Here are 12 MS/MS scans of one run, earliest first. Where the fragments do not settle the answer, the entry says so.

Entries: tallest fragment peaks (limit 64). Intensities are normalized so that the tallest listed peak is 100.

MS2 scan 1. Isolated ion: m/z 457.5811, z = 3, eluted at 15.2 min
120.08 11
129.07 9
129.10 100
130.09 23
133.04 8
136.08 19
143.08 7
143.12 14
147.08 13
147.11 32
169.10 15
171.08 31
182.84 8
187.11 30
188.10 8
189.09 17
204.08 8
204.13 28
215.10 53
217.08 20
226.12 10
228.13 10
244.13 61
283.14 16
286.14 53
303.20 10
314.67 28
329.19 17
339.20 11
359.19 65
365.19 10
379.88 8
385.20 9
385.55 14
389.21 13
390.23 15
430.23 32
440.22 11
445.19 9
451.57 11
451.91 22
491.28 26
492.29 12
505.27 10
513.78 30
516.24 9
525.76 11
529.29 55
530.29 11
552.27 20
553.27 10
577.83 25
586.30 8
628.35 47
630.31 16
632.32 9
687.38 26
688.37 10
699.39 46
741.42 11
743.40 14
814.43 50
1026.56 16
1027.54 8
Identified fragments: 147.11: y1+ +K; 204.13: y2+ +G; 303.20: y3+ +V; 390.23: y4+ +S; 491.28: y5+ +T; 628.35: y6+ +H; 314.67: y6++; 741.42: y7+ +I; 1026.56: y10+ +N[Deamidated]GI; 513.78: y10++; 577.83: y11++ +K; 385.55: y11+++; 217.08: b2+ +TD; 630.31: b6+; 743.40: b7+ +I; 129.10: y1-H2O+; 130.09: y1-NH3+; 187.11: y2-NH3+; 505.27: y10-NH3++; 525.76: b10-H2O++; 189.09: a2+; 451.57: precursor-H2O+++; 451.91: precursor-NH3+++; 226.12: int SVG-H2O; 244.13: int SVG; 286.14: int N[Deamidated]GI
Candidate: TDKN[Deamidated]GIIHTSVGK
P(correct): 85%
Runners-up: none of these (15%)
Error: +1.0 ppm; Share of listed intensity explained: 50%

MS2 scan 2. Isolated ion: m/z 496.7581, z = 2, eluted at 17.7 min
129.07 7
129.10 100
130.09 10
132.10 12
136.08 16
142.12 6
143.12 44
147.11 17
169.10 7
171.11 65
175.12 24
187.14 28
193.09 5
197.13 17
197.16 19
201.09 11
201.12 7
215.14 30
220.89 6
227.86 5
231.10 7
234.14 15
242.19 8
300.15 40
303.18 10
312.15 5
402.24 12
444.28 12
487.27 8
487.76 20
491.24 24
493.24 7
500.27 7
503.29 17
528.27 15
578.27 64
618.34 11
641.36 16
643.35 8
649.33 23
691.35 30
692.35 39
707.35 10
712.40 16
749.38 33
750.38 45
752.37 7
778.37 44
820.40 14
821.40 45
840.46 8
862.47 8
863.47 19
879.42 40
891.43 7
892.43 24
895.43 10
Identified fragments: 175.12: y1+ +R; 491.24: y5+; 578.27: y6+ +S; 691.35: y7+ +I; 820.40: y8+ +E; 891.43: y9+ +A; 171.11: b2+ +VA; 300.15: b3+ +E; 500.27: b5+ +IS; 143.12: a2+; 692.35: y7+ iso1; 821.40: y8+ iso1
Candidate: VAEISGGMAR selected as M+2
P(correct): 99%
Runners-up: none close
Share of listed intensity explained: 35%

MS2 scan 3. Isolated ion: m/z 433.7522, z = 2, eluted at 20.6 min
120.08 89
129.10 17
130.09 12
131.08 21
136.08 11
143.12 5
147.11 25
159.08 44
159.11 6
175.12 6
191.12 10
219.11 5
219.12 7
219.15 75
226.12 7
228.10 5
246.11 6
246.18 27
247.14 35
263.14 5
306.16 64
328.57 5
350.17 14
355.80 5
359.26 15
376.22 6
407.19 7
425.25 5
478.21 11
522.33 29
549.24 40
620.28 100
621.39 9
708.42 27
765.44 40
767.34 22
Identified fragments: 147.11: y1+ +K; 246.18: y2+ +V; 359.26: y3+ +I; 522.33: y4+ +Y; 621.39: y5+ +V; 708.42: y6+ +S; 765.44: y7+ +G; 159.08: b2+ +TG; 246.11: b3+ +S; 129.10: y1-H2O+; 130.09: y1-NH3+; 228.10: b3-H2O+; 131.08: a2+; 350.17: int SVY; 407.19: int GSVY; 136.08: imm Y
Candidate: TGSVYIVK
P(correct): 99%
Runners-up: none close
Error: -1.2 ppm; Share of listed intensity explained: 38%

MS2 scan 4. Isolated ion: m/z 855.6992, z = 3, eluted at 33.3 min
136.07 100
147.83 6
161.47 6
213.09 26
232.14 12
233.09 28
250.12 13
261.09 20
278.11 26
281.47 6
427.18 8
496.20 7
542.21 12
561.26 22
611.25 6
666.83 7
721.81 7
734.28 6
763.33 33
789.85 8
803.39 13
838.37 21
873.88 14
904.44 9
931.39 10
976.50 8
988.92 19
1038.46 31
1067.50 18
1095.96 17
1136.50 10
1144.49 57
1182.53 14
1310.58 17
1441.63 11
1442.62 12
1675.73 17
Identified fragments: 232.14: y2+ +GR; 561.26: y5+ +AEE; 904.44: y8+ +SLE[Methyl]; 1067.50: y9+ +Y; 1182.53: y10+ +D; 1310.58: y11+ +Q; 1441.63: y12+ +M; 789.85: y13++ +H; 1675.73: y14+ +P; 838.37: y14++; 873.88: y15++ +A; 988.92: y17++ +DD; 1038.46: y18++ +V; 1095.96: y19++ +D; 1144.49: y20++ +P; 763.33: y20+++; 278.11: b2+ +YN; 931.39: b16++; 261.09: b2-NH3+; 250.12: a2+; 213.09: int PD; 427.18: int PDVD; 542.21: int PDVDD; 136.07: imm Y
Candidate: YNPDVDDAPHMQDYSLE[Methyl]AEEGR
P(correct): 50%
Runners-up: none of these (50%)

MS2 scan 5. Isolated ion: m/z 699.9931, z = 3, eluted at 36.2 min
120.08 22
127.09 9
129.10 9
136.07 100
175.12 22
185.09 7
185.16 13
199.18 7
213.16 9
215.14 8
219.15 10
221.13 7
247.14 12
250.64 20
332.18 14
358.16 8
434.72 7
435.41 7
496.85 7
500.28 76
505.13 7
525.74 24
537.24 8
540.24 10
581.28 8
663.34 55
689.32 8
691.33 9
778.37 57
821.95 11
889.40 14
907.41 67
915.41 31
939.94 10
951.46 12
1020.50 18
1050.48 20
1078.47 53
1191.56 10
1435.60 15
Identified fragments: 175.12: y1+ +R; 500.28: y4+ +PVE; 250.64: y4++; 663.34: y5+ +Y; 332.18: y5++; 778.37: y6+ +D; 907.41: y7+ +E; 1020.50: y8+ +L; 581.28: b5+; 915.41: b9+; 1078.47: b10+ +Y; 1191.56: b11+ +L; 889.40: y7-H2O+; 939.94: y16-NH3++; 1050.48: a10+; 136.07: imm Y
Candidate: AMQIHGGYGYLEDYPVER
P(correct): 90%
Runners-up: none close
Error: -2.4 ppm; Share of listed intensity explained: 70%

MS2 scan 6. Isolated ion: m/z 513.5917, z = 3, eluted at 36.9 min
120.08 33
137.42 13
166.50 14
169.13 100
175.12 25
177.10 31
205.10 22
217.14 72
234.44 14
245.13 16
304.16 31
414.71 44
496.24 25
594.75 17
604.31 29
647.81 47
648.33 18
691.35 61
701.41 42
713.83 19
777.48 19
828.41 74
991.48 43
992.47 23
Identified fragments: 175.12: y1+ +R; 604.31: y5+; 691.35: y6+ +S; 828.41: y7+ +H; 414.71: y7++; 991.48: y8+ +Y; 496.24: y8++; 647.81: y11++ +GFV; 245.13: b2+ +LM; 992.47: b9+; 217.14: a2+; 177.10: int GF-CO; 205.10: int GF; 304.16: int GFV; 120.08: imm F
Candidate: LMGFVYHSGQLMR
P(correct): 99%
Runners-up: none close
Error: -0.1 ppm; Share of listed intensity explained: 69%

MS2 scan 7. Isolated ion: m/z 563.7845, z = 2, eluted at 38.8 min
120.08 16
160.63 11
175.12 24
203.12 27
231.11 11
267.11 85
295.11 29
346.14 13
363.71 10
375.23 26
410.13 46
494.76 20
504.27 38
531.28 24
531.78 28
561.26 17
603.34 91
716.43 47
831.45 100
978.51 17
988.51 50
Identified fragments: 175.12: y1+ +R; 375.23: y3+ +LS; 504.27: y4+ +E; 603.34: y5+ +V; 716.43: y6+ +I; 831.45: y7+ +D; 978.51: y8+ +F; 295.11: b2+ +M[Oxidation]F; 410.13: b3+ +D; 231.11: b2-CH4SO+; 267.11: a2+; 531.28: precursor-CH4SO++; 120.08: imm F; 531.78: precursor-CH4SO++ iso1
Candidate: M[Oxidation]FDIVELSR selected as M+1
P(correct): 99%
Runners-up: none close
Share of listed intensity explained: 80%

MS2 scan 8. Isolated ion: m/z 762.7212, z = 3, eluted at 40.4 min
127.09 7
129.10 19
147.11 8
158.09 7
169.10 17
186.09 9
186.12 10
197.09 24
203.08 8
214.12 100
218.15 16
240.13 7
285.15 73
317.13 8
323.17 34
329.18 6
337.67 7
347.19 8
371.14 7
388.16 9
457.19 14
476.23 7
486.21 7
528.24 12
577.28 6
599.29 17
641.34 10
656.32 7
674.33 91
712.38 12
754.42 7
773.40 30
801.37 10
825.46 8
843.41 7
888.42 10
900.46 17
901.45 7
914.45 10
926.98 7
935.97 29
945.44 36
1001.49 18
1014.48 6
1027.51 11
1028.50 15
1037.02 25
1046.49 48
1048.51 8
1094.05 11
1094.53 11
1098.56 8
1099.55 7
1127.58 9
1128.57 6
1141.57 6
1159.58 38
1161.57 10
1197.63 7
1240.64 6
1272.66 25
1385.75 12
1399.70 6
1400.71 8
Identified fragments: -
Candidate: no reliable match

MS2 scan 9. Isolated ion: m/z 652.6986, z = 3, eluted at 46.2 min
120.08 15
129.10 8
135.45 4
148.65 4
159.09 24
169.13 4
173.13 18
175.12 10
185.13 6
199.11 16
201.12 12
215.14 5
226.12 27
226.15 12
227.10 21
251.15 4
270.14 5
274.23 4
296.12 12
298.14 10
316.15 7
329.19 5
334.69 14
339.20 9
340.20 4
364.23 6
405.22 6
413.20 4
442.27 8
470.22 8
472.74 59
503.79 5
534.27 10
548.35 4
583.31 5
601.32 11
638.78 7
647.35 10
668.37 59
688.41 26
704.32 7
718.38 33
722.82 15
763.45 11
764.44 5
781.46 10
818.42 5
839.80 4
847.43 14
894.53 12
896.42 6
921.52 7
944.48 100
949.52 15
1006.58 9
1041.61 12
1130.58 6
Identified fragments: 175.12: y1+ +R; 329.19: y3+ +PG; 442.27: y4+ +I; 668.37: y6+ +PE; 334.69: y6++; 781.46: y7+ +I; 1006.58: y9+ +PQ; 503.79: y9++; 251.15: b2+ +HI; 364.23: b3+ +L; 548.35: b5+ +IA; 763.45: b8+ +TGG; 949.52: b9+ +W; 764.44: y7-NH3+; 688.41: b7-H2O+; 921.52: a9+; 339.20: int PQI; 159.09: imm W
Candidate: HILIATGGWPQIPEIPGR selected as M+1
P(correct): 99%
Runners-up: none close
Share of listed intensity explained: 31%

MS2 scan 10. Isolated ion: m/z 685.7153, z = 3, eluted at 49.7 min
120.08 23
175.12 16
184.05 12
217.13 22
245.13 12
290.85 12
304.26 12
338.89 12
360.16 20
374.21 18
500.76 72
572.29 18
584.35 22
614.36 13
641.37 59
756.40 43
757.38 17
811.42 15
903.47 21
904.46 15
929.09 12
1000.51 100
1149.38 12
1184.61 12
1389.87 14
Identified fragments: 175.12: y1+ +R; 374.21: y4+ +GAA; 584.35: y6+ +PI; 641.37: y7+ +G; 756.40: y8+ +D; 903.47: y9+ +F; 1000.51: y10+ +P; 500.76: y10++; 614.36: b7+; 217.13: int PF-CO; 245.13: int PF; 360.16: int PFD; 120.08: imm F
Candidate: IGTSAALAISGIPFDGPIGAAR
P(correct): 90%
Runners-up: none close
Error: +3.9 ppm; Share of listed intensity explained: 73%

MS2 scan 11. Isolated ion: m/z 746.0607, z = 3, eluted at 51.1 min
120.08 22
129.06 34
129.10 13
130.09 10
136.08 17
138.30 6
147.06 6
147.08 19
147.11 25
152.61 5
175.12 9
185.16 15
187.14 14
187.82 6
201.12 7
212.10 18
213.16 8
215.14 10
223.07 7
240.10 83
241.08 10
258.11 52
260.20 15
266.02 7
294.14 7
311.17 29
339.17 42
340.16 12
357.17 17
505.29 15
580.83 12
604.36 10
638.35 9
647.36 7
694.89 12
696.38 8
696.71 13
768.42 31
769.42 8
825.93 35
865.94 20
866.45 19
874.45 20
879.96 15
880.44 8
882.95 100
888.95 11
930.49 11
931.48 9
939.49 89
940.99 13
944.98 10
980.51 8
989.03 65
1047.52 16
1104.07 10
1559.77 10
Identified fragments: 147.11: y1+ +K; 260.20: y2+ +I; 604.36: y6+; 580.83: y11++; 638.35: y12++ +D; 694.89: y13++ +L; 768.42: y14++ +F; 825.93: y15++ +D; 882.95: y16++ +N; 939.49: y17++ +L; 989.03: y18++ +V; 258.11: b2+ +EQ; 357.17: b3+ +V; 129.10: y1-H2O+; 130.09: y1-NH3+; 874.45: y16-NH3++; 930.49: y17-H2O++; 980.51: y18-NH3++; 240.10: b2-H2O+; 241.08: b2-NH3+; 339.17: b3-H2O+; 185.16: int VL-CO; 187.14: int TI-CO; 201.12: int IS; 213.16: int VL; 215.14: int TI; 120.08: imm F
Candidate: EQVLNDFLDRGETIISGSIK selected as M+2
P(correct): 99%
Runners-up: none close
Share of listed intensity explained: 67%

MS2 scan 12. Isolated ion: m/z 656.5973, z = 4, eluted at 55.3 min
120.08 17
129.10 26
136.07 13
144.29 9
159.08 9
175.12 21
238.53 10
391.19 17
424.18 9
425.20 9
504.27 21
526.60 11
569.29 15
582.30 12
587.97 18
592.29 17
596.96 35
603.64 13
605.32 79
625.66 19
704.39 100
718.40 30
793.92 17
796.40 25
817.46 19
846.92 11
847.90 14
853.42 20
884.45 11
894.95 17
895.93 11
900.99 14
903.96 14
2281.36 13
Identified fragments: -
Candidate: no reliable match

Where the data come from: Protease: trypsin. Acquisition: HCD on Orbitrap Exploris 480.